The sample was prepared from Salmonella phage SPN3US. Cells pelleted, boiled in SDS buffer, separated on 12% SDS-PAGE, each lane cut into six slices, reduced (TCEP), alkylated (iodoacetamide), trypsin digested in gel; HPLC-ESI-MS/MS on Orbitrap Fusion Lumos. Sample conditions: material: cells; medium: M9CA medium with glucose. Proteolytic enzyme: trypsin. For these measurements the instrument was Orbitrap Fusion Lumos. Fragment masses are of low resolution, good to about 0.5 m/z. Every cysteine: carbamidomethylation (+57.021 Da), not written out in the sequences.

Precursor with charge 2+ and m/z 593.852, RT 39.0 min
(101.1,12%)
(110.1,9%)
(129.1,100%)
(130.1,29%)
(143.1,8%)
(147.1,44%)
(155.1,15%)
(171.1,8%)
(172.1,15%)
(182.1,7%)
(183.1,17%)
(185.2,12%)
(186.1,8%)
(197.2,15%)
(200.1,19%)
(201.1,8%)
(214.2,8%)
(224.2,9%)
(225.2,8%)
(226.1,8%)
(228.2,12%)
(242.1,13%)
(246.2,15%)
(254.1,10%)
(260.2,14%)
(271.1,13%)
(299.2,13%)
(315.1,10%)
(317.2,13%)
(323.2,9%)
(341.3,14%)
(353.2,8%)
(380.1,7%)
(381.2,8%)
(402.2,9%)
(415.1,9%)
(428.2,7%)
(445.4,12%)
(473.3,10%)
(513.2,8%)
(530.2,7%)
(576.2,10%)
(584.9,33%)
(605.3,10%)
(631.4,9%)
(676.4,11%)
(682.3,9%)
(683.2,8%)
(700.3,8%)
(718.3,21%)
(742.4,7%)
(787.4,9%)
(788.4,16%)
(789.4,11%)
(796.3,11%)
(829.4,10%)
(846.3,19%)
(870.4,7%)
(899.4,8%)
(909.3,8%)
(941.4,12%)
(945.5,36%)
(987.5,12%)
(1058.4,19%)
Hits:
* KLVQSWQAVK [99%]
Molecular formula: C55H91N15O14; Explained intensity: 53%; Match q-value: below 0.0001; Protein match: Uncharacterized protein (SPN3US_0032, G5DEC5); Species: Salmonella phage; Order not shown by the fragments: none
Annotated peaks: 101.1 [a1], 129.1 [y1-H2O], 147.1 [y1], 214.2 [a2], 224.2 [b2-H2O], 228.2 [y2-H2O], 242.1 [b2], 246.2 [y2], 299.2 [y3-H2O], 317.2 [y3], 323.2 [b3-H2O], 341.3 [b3], 428.2 [y4-NH3], 445.4 [y4], 473.3 [y8²⁺], 530.2 [y9²⁺], 584.9 [precursor-H2O²⁺], 631.4 [y5], 718.3 [y6], 742.4 [b6], 829.4 [y7-NH3], 846.3 [y7], 870.4 [b7], 941.4 [b8], 945.5 [y8], 1058.4 [y9]